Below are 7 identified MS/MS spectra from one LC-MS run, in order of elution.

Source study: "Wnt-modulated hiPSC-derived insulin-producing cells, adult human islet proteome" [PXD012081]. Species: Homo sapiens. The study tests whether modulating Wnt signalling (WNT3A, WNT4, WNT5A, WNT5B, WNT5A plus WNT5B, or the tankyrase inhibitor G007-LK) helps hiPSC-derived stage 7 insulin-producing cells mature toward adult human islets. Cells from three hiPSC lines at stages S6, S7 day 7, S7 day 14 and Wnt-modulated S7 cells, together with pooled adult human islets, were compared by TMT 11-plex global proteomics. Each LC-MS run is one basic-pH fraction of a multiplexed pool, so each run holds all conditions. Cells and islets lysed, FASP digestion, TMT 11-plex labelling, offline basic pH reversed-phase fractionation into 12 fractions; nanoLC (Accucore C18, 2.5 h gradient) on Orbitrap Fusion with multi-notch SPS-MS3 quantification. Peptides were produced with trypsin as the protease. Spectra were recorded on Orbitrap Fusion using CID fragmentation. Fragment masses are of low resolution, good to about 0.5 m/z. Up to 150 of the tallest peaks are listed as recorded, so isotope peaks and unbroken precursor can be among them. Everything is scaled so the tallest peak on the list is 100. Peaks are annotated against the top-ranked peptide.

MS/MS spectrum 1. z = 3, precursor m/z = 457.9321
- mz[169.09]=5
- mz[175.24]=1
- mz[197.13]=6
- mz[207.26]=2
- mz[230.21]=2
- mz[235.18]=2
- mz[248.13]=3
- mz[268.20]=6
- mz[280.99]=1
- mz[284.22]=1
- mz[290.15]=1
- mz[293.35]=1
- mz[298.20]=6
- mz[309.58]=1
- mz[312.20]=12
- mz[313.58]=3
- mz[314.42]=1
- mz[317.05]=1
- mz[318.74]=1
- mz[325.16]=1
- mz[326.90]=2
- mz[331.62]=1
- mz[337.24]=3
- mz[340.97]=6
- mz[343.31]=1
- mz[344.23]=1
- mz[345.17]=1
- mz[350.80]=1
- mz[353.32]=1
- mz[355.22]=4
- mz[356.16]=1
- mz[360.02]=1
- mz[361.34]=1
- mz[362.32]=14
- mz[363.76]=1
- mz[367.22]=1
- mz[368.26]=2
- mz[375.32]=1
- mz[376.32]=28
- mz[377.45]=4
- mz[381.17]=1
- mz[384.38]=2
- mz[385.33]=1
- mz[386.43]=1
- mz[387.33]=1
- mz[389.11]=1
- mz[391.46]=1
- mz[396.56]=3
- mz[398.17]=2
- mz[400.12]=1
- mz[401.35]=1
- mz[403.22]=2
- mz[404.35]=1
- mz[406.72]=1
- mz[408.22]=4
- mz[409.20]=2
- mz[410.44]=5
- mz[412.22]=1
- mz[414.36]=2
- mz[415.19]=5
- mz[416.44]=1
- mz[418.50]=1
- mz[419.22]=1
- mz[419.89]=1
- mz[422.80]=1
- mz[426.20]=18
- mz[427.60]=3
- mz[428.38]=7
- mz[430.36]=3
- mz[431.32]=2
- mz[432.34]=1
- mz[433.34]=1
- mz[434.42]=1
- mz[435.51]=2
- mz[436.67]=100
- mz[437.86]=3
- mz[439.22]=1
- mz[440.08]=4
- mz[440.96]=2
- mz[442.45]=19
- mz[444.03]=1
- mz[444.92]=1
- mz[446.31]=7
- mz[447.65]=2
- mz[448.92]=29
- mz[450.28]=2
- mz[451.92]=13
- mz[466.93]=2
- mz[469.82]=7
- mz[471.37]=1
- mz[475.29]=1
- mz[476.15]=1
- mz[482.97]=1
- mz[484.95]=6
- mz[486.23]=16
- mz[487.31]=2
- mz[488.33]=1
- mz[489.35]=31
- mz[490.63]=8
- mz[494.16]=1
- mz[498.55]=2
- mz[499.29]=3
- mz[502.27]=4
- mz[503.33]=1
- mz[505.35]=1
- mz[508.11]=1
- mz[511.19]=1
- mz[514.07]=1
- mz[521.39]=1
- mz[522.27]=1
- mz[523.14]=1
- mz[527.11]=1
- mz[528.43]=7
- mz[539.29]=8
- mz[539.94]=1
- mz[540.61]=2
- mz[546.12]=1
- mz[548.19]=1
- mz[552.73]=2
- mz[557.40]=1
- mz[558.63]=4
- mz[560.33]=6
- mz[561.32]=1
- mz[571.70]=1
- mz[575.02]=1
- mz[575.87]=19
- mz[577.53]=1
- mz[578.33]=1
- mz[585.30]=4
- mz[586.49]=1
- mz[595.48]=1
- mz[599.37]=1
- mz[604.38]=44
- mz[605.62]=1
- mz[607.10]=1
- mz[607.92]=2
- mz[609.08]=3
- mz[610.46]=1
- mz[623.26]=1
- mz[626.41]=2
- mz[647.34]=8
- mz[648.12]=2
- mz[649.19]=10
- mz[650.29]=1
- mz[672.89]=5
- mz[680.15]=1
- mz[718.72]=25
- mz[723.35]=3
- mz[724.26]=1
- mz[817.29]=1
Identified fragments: 362.32: y4^2, 376.32: y1, 377.45: y1 isotope, 403.22: a2, 442.45: b6^2, 451.92: parent-H2O^3, 489.35: y2, 502.27: b3, 503.33: b3 isotope, 528.43: y7^2, 649.19: b4, 650.29: b4 isotope, 723.35: y4, 724.26: y4 isotope
Top hit: (+229.16)-SNAM(+15.99)PHIK(+229.16) 0.99
PTMs: a TMT 6/10/11-plex tag on the N-terminus, oxidation on M4 and a TMT 6/10/11-plex tag on K8; Formula: C54[13C]8H104N14[15N]2O16S; Calculated mass: 1370.7746 Da; From protein: Tyrosyl-DNA phosphodiesterase 1 (TDP1, Q9NUW8); Species: Homo sapiens; Precursor neutral mass: 1370.774 Da

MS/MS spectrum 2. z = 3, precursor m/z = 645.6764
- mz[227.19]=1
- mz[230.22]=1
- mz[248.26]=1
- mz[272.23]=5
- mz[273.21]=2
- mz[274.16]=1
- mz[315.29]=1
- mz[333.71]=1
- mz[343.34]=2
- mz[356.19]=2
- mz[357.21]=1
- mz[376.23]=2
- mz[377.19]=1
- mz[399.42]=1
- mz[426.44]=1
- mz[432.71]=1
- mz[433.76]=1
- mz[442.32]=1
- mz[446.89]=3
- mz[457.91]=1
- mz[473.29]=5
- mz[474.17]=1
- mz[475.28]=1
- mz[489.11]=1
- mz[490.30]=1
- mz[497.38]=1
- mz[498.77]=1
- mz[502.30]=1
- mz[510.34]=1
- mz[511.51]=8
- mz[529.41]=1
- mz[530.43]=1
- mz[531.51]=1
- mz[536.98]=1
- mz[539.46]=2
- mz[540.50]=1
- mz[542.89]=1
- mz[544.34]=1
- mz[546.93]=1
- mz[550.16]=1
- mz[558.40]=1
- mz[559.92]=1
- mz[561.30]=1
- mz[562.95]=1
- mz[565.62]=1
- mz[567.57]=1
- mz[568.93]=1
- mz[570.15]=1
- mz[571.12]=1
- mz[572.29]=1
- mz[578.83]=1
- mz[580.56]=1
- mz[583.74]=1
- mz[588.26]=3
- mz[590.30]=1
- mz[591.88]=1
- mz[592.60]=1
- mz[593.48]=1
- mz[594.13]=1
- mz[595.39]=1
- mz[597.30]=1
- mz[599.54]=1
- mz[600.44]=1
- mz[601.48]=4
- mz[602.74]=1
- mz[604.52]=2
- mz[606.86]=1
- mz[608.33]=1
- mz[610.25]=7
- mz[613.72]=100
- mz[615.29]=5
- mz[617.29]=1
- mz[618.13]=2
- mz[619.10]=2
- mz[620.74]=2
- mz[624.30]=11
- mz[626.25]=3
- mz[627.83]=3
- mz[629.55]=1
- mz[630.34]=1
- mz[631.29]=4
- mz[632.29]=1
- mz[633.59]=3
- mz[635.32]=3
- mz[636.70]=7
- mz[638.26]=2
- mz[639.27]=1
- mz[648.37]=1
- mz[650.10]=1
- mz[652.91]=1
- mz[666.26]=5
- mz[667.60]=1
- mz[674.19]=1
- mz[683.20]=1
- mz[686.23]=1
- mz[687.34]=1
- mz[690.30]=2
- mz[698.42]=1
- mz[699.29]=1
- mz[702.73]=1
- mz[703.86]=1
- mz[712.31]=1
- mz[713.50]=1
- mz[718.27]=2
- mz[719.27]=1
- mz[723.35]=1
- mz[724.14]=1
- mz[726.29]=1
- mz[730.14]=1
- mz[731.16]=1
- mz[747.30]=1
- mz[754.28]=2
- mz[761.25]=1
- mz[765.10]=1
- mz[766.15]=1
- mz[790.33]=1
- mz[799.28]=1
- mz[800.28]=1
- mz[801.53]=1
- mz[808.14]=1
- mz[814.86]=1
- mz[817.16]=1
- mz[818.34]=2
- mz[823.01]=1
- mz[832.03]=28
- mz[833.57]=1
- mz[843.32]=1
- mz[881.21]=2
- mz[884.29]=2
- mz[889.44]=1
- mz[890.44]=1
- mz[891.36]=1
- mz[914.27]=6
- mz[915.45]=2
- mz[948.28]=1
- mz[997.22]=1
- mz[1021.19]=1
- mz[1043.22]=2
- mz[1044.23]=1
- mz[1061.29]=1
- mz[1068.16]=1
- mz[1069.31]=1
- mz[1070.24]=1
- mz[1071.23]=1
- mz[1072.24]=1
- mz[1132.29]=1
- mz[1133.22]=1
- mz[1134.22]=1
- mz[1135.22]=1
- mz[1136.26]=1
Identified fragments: 446.89: b6^2, 626.25: y12-H2O^2, 635.32: y12^2, 666.26: b4, 914.27: y9, 915.45: y9 isotope, 1043.22: y10, 1044.23: y10 isotope
Top hit: (+229.16)-LVSHPEEPVAGAQTDR 0.90
PTMs: a TMT 6/10/11-plex tag on the N-terminus; Formula: C80[13C]4H136N23[15N]O28; Calculated mass: 1934.0060 Da; From protein: Regulator of telomere elongation helicase 1 (RTEL1, Q9NZ71); Species: Homo sapiens; Precursor neutral mass: 1934.007 Da

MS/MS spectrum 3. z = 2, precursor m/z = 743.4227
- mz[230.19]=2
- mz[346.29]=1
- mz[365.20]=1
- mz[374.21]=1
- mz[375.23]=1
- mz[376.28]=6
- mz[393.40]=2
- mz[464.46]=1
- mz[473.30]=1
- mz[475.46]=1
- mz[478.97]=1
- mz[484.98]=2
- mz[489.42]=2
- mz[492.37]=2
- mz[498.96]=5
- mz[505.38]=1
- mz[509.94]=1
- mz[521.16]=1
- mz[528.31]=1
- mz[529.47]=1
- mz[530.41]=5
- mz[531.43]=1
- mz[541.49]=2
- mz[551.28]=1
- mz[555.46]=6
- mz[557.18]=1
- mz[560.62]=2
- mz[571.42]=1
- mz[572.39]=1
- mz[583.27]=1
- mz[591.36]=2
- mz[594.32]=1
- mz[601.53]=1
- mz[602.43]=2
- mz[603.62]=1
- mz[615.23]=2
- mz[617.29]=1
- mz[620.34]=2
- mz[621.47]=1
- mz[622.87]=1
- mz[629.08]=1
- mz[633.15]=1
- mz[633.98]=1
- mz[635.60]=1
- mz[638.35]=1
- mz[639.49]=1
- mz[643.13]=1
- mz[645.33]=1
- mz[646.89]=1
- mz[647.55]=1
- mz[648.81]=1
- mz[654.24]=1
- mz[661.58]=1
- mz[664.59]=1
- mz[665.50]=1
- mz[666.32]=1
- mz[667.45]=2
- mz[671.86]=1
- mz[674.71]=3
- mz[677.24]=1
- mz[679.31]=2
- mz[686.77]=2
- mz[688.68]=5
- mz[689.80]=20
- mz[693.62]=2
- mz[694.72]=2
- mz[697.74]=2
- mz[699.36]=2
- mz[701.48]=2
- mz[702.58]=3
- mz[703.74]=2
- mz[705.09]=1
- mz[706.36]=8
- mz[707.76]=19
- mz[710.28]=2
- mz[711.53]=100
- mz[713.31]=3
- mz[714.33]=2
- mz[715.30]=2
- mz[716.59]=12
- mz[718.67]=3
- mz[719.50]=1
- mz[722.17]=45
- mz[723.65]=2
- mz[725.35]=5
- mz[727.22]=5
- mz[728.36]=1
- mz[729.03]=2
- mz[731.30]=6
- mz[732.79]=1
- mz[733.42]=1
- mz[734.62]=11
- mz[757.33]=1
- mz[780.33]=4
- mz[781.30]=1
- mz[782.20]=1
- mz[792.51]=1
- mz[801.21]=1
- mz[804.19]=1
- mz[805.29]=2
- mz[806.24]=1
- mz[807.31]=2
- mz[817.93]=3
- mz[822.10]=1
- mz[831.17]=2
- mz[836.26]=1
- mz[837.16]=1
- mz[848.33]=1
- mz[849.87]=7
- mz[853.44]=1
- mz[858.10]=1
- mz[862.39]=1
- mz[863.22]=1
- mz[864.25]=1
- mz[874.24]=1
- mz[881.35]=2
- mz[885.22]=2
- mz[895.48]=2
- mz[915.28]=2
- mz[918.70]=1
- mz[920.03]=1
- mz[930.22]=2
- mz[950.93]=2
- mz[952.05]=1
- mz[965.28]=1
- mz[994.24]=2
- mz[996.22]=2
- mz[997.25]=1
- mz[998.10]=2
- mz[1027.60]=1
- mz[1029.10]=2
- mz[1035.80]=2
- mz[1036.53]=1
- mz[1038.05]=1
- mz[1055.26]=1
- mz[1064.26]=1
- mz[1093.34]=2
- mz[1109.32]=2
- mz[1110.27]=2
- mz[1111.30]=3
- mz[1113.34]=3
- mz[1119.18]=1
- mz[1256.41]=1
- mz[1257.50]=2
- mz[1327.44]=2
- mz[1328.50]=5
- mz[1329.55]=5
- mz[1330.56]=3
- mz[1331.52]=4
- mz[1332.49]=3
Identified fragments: 376.28: y1, 393.40: b1, 492.37: b2, 591.36: b3, 706.36: b4, 734.62: parent-H2O^2, 780.33: y5, 781.30: y5 isotope, 895.48: y6
Top hit: (+229.16)-YVVDTGM(+15.99)VK(+229.16) 0.90
PTMs: a TMT 6/10/11-plex tag on the N-terminus, oxidation on M7 and a TMT 6/10/11-plex tag on K9; Formula: C61[13C]8H114N12[15N]2O19S; Calculated mass: 1484.8314 Da; From protein: ATP-dependent RNA helicase DHX33 (DHX33, Q9H6R0); Species: Homo sapiens; Precursor neutral mass: 1484.831 Da

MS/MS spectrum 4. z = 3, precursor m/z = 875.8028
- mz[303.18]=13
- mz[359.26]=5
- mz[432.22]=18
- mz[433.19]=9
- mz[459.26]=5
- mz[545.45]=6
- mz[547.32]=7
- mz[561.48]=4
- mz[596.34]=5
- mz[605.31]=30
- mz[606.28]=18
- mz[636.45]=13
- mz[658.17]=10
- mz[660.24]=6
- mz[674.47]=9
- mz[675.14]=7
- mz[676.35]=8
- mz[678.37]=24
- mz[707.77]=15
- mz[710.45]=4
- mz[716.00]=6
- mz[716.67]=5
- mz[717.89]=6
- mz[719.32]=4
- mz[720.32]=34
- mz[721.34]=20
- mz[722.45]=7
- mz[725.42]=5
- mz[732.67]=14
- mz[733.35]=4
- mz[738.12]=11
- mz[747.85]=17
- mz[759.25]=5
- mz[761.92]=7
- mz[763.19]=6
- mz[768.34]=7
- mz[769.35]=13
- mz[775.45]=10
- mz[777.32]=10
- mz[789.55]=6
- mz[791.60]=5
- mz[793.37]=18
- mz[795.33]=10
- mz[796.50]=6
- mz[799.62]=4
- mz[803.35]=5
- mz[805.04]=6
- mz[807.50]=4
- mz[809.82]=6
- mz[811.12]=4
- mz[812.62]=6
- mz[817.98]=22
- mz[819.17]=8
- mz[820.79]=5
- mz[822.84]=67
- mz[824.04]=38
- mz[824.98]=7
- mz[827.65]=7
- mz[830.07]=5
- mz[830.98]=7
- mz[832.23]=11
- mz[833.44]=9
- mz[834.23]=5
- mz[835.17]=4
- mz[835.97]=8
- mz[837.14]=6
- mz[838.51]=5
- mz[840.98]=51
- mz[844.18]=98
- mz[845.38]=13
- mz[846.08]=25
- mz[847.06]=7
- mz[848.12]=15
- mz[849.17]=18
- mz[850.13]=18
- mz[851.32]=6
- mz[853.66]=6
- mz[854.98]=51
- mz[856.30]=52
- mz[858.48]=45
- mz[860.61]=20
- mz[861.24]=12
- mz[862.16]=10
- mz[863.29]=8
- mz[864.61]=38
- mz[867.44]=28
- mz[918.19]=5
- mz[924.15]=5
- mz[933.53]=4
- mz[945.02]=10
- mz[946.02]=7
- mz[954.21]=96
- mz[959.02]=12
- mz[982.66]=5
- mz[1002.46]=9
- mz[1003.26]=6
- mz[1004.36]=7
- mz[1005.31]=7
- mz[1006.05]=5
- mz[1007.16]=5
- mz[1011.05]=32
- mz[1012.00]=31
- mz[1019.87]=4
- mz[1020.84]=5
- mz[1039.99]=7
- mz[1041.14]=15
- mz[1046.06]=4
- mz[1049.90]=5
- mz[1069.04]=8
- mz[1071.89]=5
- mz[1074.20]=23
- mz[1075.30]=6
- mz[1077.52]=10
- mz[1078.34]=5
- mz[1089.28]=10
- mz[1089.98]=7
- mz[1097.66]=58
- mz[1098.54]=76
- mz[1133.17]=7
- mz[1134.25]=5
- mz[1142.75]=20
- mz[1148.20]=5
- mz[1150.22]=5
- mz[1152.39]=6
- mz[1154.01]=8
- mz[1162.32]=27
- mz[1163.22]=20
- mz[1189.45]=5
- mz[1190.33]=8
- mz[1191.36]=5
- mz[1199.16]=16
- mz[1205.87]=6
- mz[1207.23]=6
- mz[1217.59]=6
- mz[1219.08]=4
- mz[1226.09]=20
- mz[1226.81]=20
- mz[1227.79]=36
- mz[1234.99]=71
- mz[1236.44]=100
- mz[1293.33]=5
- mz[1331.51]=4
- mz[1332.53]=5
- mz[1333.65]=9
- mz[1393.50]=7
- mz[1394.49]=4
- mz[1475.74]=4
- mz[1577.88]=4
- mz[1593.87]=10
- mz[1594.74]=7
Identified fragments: 303.18: y2, 432.22: y3, 547.32: y4, 605.31: b3, 674.47: y12^3, 676.35: y5, 720.32: b4, 721.34: b4 isotope, 817.98: b14^3, 1011.05: y12^2, 1077.52: b5, 1078.34: b5 isotope, 1097.66: b12^2, 1162.32: b13^2, 1226.09: b14^2
Top hit: (+229.16)-LFDDK(+229.16)LQNC(+57.02)K(+229.16)EDEQR 0.90
PTMs: a TMT 6/10/11-plex tag on the N-terminus, a TMT 6/10/11-plex tag on K5, carbamidomethylation on C9 and a TMT 6/10/11-plex tag on K10; Formula: C104[13C]12H188N27[15N]3O36S; Calculated mass: 2624.3837 Da; From protein: Oxysterol-binding protein-related protein 9 (OSBPL9, Q96SU4); Species: Homo sapiens; Precursor neutral mass: 2624.387 Da

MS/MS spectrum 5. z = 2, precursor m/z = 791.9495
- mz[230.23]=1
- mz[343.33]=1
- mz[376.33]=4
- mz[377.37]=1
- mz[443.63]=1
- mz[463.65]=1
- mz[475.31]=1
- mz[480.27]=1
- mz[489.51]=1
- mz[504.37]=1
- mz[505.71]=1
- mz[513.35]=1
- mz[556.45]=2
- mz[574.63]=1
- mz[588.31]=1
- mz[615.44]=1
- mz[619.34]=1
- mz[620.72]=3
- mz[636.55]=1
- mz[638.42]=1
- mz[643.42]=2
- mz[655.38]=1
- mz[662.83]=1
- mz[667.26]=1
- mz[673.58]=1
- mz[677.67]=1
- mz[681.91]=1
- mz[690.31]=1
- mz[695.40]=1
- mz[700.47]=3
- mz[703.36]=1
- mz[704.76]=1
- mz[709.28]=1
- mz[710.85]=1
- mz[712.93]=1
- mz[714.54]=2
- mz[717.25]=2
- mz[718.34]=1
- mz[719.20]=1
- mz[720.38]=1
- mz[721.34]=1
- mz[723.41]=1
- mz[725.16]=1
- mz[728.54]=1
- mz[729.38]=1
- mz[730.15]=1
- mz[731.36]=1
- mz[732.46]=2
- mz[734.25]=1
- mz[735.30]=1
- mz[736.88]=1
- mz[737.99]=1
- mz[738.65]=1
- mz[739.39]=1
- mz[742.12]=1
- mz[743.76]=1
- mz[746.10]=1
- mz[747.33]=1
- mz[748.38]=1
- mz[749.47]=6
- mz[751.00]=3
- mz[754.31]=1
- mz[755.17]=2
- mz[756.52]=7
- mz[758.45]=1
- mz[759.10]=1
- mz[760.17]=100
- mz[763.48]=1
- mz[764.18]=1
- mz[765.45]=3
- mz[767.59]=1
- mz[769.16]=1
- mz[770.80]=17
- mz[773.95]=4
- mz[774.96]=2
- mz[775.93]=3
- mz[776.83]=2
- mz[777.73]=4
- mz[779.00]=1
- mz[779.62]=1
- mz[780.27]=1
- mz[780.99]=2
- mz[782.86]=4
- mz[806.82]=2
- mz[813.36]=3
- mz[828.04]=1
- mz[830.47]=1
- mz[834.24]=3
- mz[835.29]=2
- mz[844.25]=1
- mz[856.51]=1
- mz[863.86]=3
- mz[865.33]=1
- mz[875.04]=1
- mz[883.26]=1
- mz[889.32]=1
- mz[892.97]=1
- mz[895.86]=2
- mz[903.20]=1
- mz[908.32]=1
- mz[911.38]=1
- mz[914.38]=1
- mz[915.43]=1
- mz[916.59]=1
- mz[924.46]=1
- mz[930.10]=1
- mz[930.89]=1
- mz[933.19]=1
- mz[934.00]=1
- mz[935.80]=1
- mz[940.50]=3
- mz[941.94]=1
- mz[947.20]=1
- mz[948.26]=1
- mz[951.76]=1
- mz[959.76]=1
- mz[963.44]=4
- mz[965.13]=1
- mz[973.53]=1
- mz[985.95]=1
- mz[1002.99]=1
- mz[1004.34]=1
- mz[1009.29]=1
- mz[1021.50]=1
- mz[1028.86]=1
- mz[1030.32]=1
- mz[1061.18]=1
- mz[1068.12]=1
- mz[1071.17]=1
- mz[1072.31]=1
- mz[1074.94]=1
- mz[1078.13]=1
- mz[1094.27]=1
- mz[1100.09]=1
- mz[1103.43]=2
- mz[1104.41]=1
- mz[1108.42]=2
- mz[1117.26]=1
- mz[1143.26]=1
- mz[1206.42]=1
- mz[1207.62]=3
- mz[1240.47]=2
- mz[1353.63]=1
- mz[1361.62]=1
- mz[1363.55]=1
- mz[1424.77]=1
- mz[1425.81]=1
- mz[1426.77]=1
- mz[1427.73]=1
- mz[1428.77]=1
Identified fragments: 376.33: y1, 377.37: y1 isotope, 749.47: y4, 782.86: parent-H2O^2, 834.24: b5, 835.29: b5 isotope, 963.44: y6, 1207.62: b8
Top hit: (+229.16)-M(+15.99)QDVDLFIK(+229.16) 0.85
PTMs: a TMT 6/10/11-plex tag on the N-terminus, oxidation on M1 and a TMT 6/10/11-plex tag on K9; Formula: C66[13C]8H121N13[15N]2O20S; Calculated mass: 1581.8842 Da; From protein: O-phosphoseryl-tRNA(Sec) selenium transferase (SEPSECS, Q9HD40); Species: Homo sapiens; Precursor neutral mass: 1581.884 Da

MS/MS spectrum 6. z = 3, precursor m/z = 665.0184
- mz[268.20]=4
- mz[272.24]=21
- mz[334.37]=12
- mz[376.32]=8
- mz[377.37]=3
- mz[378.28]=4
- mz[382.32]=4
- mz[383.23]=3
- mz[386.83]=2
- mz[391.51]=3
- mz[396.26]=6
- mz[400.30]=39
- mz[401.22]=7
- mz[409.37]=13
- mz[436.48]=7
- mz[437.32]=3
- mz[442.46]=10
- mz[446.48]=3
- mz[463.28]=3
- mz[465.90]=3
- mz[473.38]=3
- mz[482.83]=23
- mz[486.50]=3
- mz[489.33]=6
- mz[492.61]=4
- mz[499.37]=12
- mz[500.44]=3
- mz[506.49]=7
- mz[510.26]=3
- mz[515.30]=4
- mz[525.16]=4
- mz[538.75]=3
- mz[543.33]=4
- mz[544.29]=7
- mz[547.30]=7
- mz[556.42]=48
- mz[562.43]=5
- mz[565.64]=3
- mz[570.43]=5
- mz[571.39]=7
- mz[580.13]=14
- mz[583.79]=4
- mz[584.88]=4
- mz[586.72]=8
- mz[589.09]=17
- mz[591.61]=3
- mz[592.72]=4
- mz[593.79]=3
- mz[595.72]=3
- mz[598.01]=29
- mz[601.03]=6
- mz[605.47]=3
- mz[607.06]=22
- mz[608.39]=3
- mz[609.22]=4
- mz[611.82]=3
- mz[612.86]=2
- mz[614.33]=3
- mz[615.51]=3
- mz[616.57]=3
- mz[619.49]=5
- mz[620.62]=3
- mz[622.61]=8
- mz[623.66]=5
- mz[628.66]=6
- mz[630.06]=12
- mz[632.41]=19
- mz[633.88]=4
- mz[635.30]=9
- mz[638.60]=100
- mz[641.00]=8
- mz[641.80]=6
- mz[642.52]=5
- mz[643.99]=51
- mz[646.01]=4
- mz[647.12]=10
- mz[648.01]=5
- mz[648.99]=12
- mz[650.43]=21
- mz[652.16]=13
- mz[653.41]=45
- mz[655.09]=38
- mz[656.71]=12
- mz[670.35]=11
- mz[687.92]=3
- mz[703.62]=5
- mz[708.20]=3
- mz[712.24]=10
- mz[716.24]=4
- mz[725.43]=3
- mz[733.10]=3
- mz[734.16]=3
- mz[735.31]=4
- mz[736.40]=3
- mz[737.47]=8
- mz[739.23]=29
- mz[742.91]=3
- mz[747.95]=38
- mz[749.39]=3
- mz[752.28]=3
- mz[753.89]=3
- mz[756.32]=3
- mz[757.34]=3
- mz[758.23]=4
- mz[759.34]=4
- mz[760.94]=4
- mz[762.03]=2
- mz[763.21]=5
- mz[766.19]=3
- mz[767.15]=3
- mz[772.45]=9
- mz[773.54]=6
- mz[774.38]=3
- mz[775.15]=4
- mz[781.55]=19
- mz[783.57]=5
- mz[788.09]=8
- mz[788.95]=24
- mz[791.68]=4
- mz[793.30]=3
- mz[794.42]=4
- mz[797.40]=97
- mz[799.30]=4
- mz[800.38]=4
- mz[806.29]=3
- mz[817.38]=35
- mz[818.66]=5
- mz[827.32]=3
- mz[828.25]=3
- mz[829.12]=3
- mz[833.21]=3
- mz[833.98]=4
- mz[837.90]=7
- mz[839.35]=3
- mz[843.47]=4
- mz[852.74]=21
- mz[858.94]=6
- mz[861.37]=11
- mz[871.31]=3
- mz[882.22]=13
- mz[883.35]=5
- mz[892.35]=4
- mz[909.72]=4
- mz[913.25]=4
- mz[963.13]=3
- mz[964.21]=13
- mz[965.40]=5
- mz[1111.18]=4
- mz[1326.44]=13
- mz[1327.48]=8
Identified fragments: 272.24: y2, 334.37: y6^2, 400.30: y3, 401.22: y3 isotope, 409.37: b5^2, 482.83: b6^2, 499.37: y4, 500.44: y4 isotope, 556.42: b7^2, 571.39: b3, 589.09: y10^2, 598.01: b8-H2O^2, 607.06: b8^2, 650.43: y6-NH3, 655.09: b9-H2O^2, 670.35: b4, 712.24: y12^2 or b10^2, 747.95: b11^2, 781.55: y7, 797.40: b12^2, 817.38: b5, 861.37: b13^2
Top hit: (+229.16)-LVEVM(+15.99)FM(+15.99)TNPAVQPR 0.99
PTMs: a TMT 6/10/11-plex tag on the N-terminus, oxidation on M5 and oxidation on M7; Formula: C85[13C]4H146N21[15N]O25S2; Calculated mass: 1992.0375 Da; From protein: Ubiquitin conjugation factor E4 B (UBE4B, O95155); Species: Homo sapiens; Precursor neutral mass: 1992.033 Da

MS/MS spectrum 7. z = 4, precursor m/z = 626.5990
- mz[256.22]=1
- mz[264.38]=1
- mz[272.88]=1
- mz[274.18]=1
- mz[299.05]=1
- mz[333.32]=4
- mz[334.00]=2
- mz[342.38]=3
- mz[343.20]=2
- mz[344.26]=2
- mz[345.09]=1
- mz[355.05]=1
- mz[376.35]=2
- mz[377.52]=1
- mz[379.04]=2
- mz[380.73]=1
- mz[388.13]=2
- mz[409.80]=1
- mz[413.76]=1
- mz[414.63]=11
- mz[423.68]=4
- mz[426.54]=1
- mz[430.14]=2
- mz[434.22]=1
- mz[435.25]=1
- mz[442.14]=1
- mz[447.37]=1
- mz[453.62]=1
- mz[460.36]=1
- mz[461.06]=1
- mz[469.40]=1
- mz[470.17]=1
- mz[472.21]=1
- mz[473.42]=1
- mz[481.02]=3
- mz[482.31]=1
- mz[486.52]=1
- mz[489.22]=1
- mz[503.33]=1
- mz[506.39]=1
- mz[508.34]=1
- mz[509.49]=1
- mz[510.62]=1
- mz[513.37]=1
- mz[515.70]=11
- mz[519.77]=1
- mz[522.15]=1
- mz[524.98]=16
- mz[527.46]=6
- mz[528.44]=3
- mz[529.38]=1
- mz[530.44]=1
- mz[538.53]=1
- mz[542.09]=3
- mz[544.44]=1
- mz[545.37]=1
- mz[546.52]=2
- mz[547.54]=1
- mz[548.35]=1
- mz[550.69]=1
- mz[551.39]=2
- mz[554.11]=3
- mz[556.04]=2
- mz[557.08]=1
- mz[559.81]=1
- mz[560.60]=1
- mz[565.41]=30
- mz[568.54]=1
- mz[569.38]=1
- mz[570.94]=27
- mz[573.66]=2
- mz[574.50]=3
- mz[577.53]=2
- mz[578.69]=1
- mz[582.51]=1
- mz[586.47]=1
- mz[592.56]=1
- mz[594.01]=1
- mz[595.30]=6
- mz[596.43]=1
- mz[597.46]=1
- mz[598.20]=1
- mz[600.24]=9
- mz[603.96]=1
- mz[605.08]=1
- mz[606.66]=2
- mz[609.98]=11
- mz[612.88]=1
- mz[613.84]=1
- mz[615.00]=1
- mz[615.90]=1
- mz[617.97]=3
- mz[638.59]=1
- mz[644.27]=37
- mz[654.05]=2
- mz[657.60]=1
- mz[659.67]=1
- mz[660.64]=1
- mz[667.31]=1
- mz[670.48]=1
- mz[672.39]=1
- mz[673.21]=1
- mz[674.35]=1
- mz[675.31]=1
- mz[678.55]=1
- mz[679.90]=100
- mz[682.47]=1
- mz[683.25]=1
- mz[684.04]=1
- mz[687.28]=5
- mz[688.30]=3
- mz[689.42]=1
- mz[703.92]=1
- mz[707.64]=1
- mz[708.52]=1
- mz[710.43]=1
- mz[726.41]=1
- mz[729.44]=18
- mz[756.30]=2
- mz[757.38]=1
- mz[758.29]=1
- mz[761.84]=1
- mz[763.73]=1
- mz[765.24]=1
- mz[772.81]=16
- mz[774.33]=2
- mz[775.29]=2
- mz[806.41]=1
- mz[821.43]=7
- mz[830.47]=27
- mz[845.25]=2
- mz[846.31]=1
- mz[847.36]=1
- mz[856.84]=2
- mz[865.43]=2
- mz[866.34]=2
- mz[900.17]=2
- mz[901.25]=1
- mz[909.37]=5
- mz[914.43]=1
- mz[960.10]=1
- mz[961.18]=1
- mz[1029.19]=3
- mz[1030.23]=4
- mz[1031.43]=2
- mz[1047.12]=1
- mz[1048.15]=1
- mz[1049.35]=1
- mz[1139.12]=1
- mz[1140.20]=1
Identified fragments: 515.70: b9^2, 524.98: y12-H2O^3 or y12-NH3^3, 565.41: b10^2, 687.28: y10^2, 774.33: y5, 909.37: y14^2
Top hit: (+229.16)-AEGGAADLDTQRSDIATLLK(+229.16) 0.90
PTMs: a TMT 6/10/11-plex tag on the N-terminus and a TMT 6/10/11-plex tag on K20; Formula: C101[13C]8H185N27[15N]2O37; Calculated mass: 2502.3695 Da; From protein: Ubiquitin carboxyl-terminal hydrolase 15 (USP15, Q9Y4E8); Species: Homo sapiens; Precursor neutral mass: 2502.367 Da